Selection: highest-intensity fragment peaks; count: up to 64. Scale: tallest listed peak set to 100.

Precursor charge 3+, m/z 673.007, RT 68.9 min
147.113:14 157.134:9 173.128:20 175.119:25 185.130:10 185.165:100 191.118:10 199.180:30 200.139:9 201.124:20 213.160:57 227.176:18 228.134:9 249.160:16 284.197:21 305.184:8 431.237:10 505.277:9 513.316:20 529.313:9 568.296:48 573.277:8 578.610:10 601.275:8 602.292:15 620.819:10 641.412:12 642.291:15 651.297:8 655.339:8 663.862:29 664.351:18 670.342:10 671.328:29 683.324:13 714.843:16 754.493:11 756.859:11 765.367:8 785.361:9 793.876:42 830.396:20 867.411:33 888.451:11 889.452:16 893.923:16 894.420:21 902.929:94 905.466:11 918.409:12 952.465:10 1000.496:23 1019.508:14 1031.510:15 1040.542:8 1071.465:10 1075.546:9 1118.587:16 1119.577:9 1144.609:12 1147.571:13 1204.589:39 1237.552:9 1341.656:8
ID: LVAFGTSHGFGLFDHQQR 0.99
Chemical formula: C92H133N27O25
Explained intensity: 55%
Cleavages seen: 14 of 17
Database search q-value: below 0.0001
Protein match: LLGL scribble cell polarity complex component 2 (Llgl2, Q3TJ91)
Precursor neutral mass: 2015.999 Da
Order not fixed by the main ion series: F4-G5, G11-L12
What each peak is:
a2: 185.165
y16^2: 902.929
b2: 213.160
y4: 568.296
y10: 1204.589
y15^2: 867.411
y11^2: 671.328
y1: 175.119
y8: 1000.496
b3: 284.197
y16-NH3^2: 894.420
y6: 830.396
y16-H2O^2: 893.923
y12^2: 714.843
y16^3: 602.292
y5: 683.324
y9: 1147.571
y13-NH3^2: 756.859
y17^2: 952.465
y15^3: 578.610
y3: 431.237
y14-NH3^2: 785.361
y13^2: 765.367
y11: 1341.656

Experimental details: The sample originates from Mus musculus. The sample: strain: C57BL/6; material: jejunum enterocytes. Enzyme used for proteolysis: trypsin. The fragmentation method was HCD.